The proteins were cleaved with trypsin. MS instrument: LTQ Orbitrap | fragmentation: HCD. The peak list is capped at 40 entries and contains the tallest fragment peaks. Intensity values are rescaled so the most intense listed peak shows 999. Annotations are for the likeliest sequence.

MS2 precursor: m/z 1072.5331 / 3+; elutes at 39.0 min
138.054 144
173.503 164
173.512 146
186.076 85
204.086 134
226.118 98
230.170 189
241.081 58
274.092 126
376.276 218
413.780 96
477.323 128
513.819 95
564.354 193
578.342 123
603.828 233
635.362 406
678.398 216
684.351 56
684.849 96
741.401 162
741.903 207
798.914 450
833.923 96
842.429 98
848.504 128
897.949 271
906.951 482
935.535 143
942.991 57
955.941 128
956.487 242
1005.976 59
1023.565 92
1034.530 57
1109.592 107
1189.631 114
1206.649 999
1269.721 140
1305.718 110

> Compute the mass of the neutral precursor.
Applying (m/z − 1.00728) × 3 yields 3214.577 Da.

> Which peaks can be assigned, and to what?
230.17 cleaved tag
376.28 y1
413.78 b4-H3PO4++
477.32 y2
513.82 b6-H3PO4++
564.35 y3
578.34 b7-H3PO4++
603.83 y10++
635.36 b8-H3PO4++
678.40 y4
684.35 b8++
741.40 b10-H3PO4++
741.90 b10-H3PO4++ isotope
798.91 b11-H3PO4++
842.43 b12-H3PO4++
848.50 y6
906.95 b13-H3PO4++
935.54 y7
955.94 b13++
956.49 b14-H3PO4++
1109.59 y9
1189.63 y10-NH3
1206.65 y10
1269.72 b8-H3PO4
1305.72 y11

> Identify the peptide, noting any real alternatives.
(tmt)-GK(tmt)LS(ph)AEENPDDSEVPSSSGINSTK(tmt)
Assignment confidence: 0.99

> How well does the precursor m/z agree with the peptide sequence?
The m/z calculates to 1072.5356, so the error is -2.4 ppm.

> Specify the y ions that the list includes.
y1, y2, y3, y4, y6, y7, y9, y10 and y11.

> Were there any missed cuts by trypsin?
Count: 1. Location: after K2.

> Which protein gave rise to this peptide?
General transcription factor 3C polypeptide 3 (GTF3C3, Q9Y5Q9), residues 40 to 63.